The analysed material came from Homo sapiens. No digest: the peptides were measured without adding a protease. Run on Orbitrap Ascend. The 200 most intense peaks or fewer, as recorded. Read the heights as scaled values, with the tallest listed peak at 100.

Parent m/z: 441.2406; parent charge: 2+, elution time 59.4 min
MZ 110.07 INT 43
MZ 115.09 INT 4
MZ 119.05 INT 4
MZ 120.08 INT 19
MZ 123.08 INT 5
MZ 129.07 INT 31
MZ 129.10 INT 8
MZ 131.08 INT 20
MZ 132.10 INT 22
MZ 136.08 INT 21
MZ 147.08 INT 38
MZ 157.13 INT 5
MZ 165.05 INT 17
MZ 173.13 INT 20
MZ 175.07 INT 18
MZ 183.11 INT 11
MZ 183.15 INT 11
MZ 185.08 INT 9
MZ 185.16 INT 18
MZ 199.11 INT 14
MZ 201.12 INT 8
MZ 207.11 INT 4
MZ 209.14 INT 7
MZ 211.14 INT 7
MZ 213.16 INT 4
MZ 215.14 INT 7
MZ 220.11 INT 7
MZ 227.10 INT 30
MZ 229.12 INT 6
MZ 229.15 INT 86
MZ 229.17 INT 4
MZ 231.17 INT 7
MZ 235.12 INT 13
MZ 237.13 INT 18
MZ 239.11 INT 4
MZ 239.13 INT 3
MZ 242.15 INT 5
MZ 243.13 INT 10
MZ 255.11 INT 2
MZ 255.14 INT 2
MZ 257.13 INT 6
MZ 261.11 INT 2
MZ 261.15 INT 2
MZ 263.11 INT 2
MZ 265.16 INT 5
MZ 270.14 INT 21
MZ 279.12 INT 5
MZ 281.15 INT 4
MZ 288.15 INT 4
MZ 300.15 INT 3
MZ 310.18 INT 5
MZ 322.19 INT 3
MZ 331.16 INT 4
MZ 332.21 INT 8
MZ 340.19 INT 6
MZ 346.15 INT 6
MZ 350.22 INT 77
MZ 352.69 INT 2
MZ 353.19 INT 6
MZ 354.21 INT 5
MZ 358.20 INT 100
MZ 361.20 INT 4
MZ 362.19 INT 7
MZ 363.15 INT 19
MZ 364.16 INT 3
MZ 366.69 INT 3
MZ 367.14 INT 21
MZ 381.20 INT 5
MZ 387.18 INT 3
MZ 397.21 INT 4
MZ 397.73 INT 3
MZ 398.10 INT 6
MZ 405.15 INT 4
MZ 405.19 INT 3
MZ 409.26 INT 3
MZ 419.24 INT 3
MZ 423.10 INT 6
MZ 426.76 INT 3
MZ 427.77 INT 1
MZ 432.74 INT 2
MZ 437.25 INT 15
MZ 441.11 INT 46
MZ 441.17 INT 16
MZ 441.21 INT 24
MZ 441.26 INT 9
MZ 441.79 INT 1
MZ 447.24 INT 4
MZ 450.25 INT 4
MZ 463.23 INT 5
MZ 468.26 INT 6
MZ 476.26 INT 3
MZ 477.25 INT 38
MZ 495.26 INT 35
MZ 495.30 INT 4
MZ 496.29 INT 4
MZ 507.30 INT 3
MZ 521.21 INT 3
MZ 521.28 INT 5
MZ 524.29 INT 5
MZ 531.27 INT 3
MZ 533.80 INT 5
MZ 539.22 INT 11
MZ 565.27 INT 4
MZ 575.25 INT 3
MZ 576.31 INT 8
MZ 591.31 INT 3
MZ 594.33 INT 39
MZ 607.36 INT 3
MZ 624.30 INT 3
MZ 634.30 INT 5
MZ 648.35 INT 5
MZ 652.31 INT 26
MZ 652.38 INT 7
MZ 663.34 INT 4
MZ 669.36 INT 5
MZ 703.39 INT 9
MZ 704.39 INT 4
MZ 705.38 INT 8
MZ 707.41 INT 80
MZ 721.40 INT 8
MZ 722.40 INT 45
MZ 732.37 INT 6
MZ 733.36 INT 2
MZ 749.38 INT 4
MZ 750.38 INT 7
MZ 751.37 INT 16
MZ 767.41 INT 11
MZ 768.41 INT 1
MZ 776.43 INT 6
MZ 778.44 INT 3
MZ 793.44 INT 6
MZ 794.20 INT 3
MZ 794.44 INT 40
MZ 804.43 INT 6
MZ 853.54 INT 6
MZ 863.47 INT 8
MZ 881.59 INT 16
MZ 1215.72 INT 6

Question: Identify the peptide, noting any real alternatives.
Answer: SSLVHPEL
Confidence: 99%

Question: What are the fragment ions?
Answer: 110.07: H immonium | 132.10: y1 | 147.08: a2 | 175.07: b2 | 239.13: y4-H2O 2+ | 243.13: y2-H2O | 261.15: y2 | 270.14: b3-H2O | 288.15: b3 | 340.19: y3-H2O | 346.15: internal HPE-H2O | 350.22: internal LVH | 354.21: y6 2+ | 358.20: y3 | 364.16: internal HPE | 366.69: b7-H2O 2+ | 397.73: y7 2+ | 437.25: internal SLVH | 463.23: internal VHPE | 477.25: y4-H2O | 495.26: y4 | 496.29: a5 | 524.29: b5 | 576.31: y5-H2O | 594.33: y5 | 707.41: y6 | 732.37: b7-H2O | 733.36: b7-H2O M+1 | 750.38: b7 | 776.43: y7-H2O | 794.44: y7

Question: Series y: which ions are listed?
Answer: y1, y2, y3, y4, y5, y6 and y7.

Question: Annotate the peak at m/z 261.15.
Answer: The identity of the m/z 261.15 peak is y2: the last 2 residues (EL), charge 1+.

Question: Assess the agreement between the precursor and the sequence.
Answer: Computed m/z 441.2400, giving +1.4 ppm error.

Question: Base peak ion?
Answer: Peak at m/z 358.20, assigned y3: the last 3 residues (PEL), charge 1+.